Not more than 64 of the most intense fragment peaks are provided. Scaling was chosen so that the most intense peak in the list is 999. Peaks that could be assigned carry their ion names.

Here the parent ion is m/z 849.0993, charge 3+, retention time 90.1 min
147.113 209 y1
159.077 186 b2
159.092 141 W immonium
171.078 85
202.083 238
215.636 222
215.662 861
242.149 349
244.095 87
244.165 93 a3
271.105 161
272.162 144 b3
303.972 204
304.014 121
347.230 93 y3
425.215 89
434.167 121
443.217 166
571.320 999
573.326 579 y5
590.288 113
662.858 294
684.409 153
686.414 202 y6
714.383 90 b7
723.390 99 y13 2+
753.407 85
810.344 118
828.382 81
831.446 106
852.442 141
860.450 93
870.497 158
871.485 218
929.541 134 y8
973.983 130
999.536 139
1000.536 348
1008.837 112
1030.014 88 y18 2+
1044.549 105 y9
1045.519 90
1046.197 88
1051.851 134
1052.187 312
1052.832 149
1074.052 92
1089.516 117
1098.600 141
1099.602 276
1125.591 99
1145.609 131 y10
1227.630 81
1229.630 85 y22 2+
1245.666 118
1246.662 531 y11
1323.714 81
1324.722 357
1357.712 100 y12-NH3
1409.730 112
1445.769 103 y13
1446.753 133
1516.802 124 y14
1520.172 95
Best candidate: SALQSINEWAAQTTDGK[+58.0055]LPEVTK
ID confidence: medium, 75%
Other candidates: something unlisted (very low, 25%)
Measured neutral mass: 2544.276 Da

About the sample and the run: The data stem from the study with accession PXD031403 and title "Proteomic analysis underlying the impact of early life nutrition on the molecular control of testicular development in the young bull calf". Sample species: Bos taurus. Sample details: material: testes parenchyma. Digested with trypsin. Acquisition: HCD on Q Exactive.